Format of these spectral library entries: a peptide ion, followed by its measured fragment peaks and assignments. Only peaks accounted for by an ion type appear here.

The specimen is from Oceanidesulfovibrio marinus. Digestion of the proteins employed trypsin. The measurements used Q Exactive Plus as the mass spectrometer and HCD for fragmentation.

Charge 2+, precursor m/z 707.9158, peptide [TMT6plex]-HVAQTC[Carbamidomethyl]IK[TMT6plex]
[230.170,100] = whole tag
[339.233,14] = a1
[367.228,74] = b1
[376.275,40] = y1
[438.301,9] = a2
[466.297,52] = b2
[489.360,10] = y2
[537.335,19] = b3
[649.389,17] = y3
[665.392,15] = b4
[698.912,10] = parent-18^2+
[699.408,15] = parent-17^2+
[750.437,19] = y4
[878.492,16] = y5
[949.532,50] = y6
[1048.600,30] = y7
ID confidence: high

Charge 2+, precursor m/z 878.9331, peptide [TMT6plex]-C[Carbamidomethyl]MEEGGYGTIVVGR
[136.076,23] = immonium Y
[158.092,14] = y1-17
[175.119,61] = y1
[215.114,15] = y2-17
[230.170,100] = whole tag
[232.140,32] = y2
[314.184,17] = y3-17
[331.208,24] = y3
[362.205,32] = a1
[390.200,73] = b1
[430.277,19] = y4
[521.240,25] = b2
[650.282,45] = b3
[701.430,17] = y7
[779.325,45] = b4
[869.925,32] = parent-18^2+
[870.427,42] = parent-18^2+ M+1
[893.371,23] = b6
[978.536,42] = y10
[1056.435,16] = b7
[1107.578,31] = y11
[1196.492,14] = b9-18
[1214.503,21] = b9
[1236.616,20] = y12
[1327.584,21] = b10
[1367.665,27] = y13
[1426.644,16] = b11
ID confidence: high

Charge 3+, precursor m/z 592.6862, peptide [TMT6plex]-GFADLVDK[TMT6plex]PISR
[158.092,5] = y1-17
[175.119,23] = y1
[201.123,4] = int(IS)
[230.170,31] = whole tag
[245.124,4] = y2-17
[415.276,100] = y5^2+
[434.260,5] = b2
[455.261,4] = y4-17
[472.287,9] = y4
[578.866,40] = y8^2+
[620.323,43] = b4
[652.884,15] = b8^2+
[733.408,11] = b5
[801.462,5] = b11^2+
[947.503,26] = b7
ID confidence: high

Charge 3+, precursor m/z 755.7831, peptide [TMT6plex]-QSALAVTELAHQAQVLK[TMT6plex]
[110.071,100] = immonium H
[230.170,35] = whole tag
[266.124,20] = int(HQ)
[337.162,11] = int(AHQ)
[358.228,15] = b1
[376.275,54] = y1
[489.359,58] = y2
[516.298,10] = b3
[526.824,46] = y7^2+
[562.341,11] = y8^2+
[588.428,38] = y3
[629.381,19] = b4
[675.882,32] = b11^2+
[700.417,28] = b5
[716.487,42] = y4
[739.912,58] = b12^2+
[749.780,11] = parent-18^3+
[750.109,35] = parent-17^3+
[775.430,32] = b13^2+
[787.523,93] = y5
[799.487,29] = b6
[839.459,20] = b14^2+
[888.995,14] = b15^2+
[898.557,13] = y6-17
[900.536,10] = b7
[915.582,50] = y6
[1029.578,31] = b8
[1052.640,21] = y7
[1142.662,21] = b9
[1213.699,51] = b10
ID confidence: high

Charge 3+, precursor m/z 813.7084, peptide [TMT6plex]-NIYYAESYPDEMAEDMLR
[102.055,8] = immonium E
[136.076,100] = immonium Y
[175.119,10] = y1
[185.092,5] = int(PD-28)
[213.087,20] = int(PD)
[230.170,13] = whole tag
[342.129,14] = int(PDE)
[376.149,6] = int(YPD)
[419.243,10] = y3
[457.297,10] = b2
[603.759,7] = y10^2+
[620.359,18] = b3
[734.349,9] = y6
[783.425,22] = b4
[854.459,13] = b5
[865.390,7] = y7
[983.500,7] = b6
[994.432,8] = y8
[1052.525,15] = b7-18
[1070.536,8] = b7
[1206.510,25] = y10
ID confidence: high